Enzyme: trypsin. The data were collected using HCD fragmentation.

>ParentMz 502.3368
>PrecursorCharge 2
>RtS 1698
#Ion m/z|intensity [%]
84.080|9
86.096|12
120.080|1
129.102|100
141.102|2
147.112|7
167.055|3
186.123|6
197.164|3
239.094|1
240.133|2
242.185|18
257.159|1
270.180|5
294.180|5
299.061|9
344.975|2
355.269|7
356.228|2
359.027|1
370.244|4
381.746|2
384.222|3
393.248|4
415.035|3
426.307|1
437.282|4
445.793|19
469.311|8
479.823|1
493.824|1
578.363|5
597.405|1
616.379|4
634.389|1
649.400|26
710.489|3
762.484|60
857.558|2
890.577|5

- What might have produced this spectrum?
  #1 LKIAK[+57.0215]VFK 90%

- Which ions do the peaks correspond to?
  84.080 [imm. K-NH3], 86.096 [imm. L/I], 120.080 [imm. F], 129.102 [y1-H2O], 147.112 [y1], 242.185 [b2], 257.159 [int AK[+57.0215]], 294.180 [y2], 355.269 [b3], 356.228 [int AK[+57.0215]V], 370.244 [int IAK[+57.0215]], 381.746 [y6²⁺], 393.248 [y3], 426.307 [b4], 437.282 [y7-NH3²⁺], 445.793 [y7²⁺], 469.311 [int IAK[+57.0215]V], 493.824 [prec-NH3²⁺], 578.363 [y4], 649.400 [y5], 710.489 [b6], 762.484 [y6], 857.558 [b7], 890.577 [y7]

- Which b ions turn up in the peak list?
  b2, b3, b4, b6 and b7.